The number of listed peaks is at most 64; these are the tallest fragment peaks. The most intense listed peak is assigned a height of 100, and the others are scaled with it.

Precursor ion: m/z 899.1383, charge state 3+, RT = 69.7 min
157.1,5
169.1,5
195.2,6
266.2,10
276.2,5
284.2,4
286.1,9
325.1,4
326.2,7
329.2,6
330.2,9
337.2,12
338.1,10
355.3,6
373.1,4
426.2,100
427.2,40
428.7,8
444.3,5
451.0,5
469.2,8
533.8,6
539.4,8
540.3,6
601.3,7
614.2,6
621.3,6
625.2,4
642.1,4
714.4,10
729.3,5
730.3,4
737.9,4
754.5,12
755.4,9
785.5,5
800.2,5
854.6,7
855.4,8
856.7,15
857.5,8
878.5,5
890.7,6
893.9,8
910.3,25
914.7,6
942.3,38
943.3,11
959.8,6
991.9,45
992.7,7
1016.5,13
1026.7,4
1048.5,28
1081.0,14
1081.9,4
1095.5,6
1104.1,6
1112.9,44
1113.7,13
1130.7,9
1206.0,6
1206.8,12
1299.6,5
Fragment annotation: 469.2 y3 +M(ox)FR, 754.5 y6 +GVE, 855.4 y7 +T, 856.7 y15++, 942.3 y17++ +GI, 991.9 y18++ +V, 1048.5 y19++ +I, 1112.9 y20++ +E, 1206.0 y22++ +SV, 286.1 b3 +VGE, 373.1 b4 +S, 601.3 b6 +VE, 714.4 b7 +I
Best match: VGESVEIVGIRPTTTTTVTGVEM(ox)FR
P(correct): 99%
Close rivals: none found
Chemical formula: C116H195N31O40S | Precursor mass error: +1.2 ppm | Explained intensity: 32% | Cleavages seen: 10 of 24 | Stretches of unproven order: V1-E3, G9-I10, R11-V18, G20-E22, M23-R25

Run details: Sample origin: Methylorubrum extorquens PA1. Sample conditions: strain: PA1; material: bacterial cells. The protease here was trypsin. Peptides were fragmented with HCD and the spectra were recorded on Orbitrap Fusion. Fragment masses are of low resolution, good to about 0.5 m/z.